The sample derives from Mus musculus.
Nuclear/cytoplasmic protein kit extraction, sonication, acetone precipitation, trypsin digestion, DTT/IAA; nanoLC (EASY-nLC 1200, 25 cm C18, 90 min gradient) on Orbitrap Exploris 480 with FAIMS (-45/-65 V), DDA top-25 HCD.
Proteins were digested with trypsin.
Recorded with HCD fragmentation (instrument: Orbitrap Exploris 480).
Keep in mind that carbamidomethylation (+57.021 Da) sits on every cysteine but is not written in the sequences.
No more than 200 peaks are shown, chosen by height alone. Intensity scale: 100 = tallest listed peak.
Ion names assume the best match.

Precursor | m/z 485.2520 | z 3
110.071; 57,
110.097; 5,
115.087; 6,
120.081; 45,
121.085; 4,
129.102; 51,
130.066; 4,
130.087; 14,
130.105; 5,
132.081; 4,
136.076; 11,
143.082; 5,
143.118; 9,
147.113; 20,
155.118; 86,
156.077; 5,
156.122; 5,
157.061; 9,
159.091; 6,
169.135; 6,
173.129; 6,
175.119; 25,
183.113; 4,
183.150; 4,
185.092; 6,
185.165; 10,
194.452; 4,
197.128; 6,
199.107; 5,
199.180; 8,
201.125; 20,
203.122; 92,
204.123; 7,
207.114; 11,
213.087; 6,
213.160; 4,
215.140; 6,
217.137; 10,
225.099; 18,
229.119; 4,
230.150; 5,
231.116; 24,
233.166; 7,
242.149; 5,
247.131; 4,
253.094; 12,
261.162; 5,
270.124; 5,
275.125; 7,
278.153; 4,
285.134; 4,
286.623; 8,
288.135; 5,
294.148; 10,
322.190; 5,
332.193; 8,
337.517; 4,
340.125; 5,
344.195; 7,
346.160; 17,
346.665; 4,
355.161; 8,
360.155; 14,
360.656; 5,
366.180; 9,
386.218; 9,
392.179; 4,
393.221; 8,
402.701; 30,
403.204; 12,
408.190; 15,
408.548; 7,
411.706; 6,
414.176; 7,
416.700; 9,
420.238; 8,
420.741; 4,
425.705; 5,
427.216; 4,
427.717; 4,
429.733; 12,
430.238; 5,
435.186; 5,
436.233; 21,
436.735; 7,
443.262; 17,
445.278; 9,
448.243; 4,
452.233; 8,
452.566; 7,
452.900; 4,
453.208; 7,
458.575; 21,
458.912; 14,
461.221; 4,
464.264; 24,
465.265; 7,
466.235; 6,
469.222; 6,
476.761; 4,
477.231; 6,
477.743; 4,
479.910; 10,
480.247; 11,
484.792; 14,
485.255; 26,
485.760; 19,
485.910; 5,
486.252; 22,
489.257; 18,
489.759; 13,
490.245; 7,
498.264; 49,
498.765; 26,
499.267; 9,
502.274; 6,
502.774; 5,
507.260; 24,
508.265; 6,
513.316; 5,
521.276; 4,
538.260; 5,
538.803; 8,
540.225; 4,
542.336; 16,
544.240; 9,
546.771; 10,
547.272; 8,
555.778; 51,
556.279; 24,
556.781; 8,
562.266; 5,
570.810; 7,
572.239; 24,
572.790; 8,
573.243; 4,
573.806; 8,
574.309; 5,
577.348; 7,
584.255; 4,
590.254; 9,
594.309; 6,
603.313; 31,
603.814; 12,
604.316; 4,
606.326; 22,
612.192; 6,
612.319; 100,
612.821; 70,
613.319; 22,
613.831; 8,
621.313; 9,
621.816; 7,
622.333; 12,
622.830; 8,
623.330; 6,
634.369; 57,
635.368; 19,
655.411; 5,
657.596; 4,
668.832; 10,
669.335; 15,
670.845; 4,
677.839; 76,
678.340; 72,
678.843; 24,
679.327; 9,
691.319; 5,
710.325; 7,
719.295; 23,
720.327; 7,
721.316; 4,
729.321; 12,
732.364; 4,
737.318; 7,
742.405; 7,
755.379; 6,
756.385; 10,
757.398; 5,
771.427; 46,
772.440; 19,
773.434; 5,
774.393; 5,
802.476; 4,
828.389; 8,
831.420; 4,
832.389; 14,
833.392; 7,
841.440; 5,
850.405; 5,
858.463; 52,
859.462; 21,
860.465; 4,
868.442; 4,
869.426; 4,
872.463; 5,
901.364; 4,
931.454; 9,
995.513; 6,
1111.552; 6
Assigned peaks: y1 +R (175.119), y2 +F (322.190), y3 +A (393.221), y4 +A (464.264), y5 +L (577.348), y6 +G (634.369), y7 +H (771.427), y7²⁺ (386.218), y8 +S (858.463), y8²⁺ (429.733), y9 +H (995.513), y9²⁺ (498.264), y10²⁺ +D (555.778), y11²⁺ +L (612.319), y11³⁺ (408.548), y12²⁺ +M (677.839), b2 +VM (231.116), b3 +L (344.195), y8-NH3 (841.440), y9-H2O²⁺ (489.257), y10-H2O²⁺ (546.771), y11-H2O²⁺ (603.313), y12-H2O²⁺ (668.832), y12-NH3²⁺ (669.335), a2 (203.122), int AA-CO (115.087), int AA (143.082), int LD-CO (201.125), int HS (225.099), int LD (229.119), int GLA (242.149), int DH (253.094), int DHS (340.125), int LDH (366.180), int LDHS (453.208), immonium H (110.071), immonium F (120.081), immonium F 13C (121.085), a2 13C (204.123), y8²⁺ 13C (430.238), y4 13C (465.265), y9-H2O²⁺ 13C (489.759), y9²⁺ 13C (498.765), y9²⁺ 13C2 (499.267), y10-H2O²⁺ 13C (547.272), y10²⁺ 13C (556.279), y10²⁺ 13C2 (556.781), y11-H2O²⁺ 13C (603.814), y11-H2O²⁺ 13C2 (604.316), y11²⁺ 13C (612.821), y11²⁺ 13C2 (613.319), y6 13C (635.368), y12²⁺ 13C (678.340), y12²⁺ 13C2 (678.843), y8 13C (859.462), y8 13C2 (860.465)
Rank 1: VMLDHSHGLAAFR
Reliability: 99%
Modifications: none
Monoisotopic mass: 1452.7296 Da
Mass error: +3.1 ppm
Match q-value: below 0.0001
Protein match: Gamma-glutamylaminecyclotransferase (Ggact, Q923B0)
Protein positions: 19-31
Organism: Mus musculus
Observed mass: 1452.734 Da